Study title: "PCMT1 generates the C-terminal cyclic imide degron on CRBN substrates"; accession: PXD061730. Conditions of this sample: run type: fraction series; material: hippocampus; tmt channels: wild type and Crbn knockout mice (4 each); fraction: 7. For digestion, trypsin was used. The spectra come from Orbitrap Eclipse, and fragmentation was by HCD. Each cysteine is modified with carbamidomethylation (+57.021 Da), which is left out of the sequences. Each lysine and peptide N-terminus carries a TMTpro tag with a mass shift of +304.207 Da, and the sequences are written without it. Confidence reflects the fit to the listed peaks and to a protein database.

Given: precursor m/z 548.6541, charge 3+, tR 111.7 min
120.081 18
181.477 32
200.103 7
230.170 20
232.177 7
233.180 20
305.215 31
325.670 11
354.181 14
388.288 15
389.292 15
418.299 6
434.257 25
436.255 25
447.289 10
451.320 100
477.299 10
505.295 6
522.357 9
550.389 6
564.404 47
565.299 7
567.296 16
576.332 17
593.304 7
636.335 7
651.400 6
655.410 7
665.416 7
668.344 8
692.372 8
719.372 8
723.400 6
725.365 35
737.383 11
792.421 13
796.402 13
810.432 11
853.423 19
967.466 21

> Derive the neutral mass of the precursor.
By the relation M = (m/z − 1.00728) × 3, M is 1642.940 Da.

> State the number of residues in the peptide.
Residues: 10.

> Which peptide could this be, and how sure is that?
1. MMTGAGNILK | 99%

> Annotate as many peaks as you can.
451.32 [y1+] | 564.40 [y2+] | 436.26 [b1+] | 567.30 [b2+] | 668.34 [b3+] | 725.37 [b4+] | 796.40 [b5+] | 853.42 [b6+] | 967.47 [b7+] | 305.22 [whole tag]

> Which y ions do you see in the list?
y1 and y2.